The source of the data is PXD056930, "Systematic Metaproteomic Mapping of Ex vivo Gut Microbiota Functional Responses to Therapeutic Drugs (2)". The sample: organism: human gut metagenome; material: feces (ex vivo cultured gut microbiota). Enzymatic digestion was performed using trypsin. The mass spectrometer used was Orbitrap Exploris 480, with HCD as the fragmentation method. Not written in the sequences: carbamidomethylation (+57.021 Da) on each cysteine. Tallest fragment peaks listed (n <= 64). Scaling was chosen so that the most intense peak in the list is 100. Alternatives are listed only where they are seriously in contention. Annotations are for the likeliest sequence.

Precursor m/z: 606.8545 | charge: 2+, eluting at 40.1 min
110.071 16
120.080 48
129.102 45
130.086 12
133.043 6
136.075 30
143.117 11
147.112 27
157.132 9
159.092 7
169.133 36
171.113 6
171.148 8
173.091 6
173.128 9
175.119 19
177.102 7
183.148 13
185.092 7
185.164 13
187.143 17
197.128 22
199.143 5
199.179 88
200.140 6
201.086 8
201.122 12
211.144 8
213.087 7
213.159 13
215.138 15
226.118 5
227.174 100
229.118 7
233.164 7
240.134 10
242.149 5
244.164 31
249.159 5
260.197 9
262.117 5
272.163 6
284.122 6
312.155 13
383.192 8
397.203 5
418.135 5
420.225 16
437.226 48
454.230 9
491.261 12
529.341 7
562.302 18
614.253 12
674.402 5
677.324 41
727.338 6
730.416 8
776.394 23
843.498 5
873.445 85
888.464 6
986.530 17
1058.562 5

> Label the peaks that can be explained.
y1 147.11, y2 260.20, y3 420.23, y4 491.26, y5 562.30, y6 677.32, y7 776.39, y8 873.45, y8^2 437.23, y9 986.53, b2 227.17, y1-H2O 129.10, y1-NH3 130.09, a2 199.18, int PV-CO 169.13, int LP-CO 183.15, int PV 197.13, int LP 211.14, int PVD 312.16, int PVDA 383.19, int DAAC 418.14, int PVDAA 454.23, Imm-C(cam) 133.04

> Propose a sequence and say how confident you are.
LLLPVDAACIK
Match confidence: firm, 99%
Other candidates: none

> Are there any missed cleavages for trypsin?
None were missed.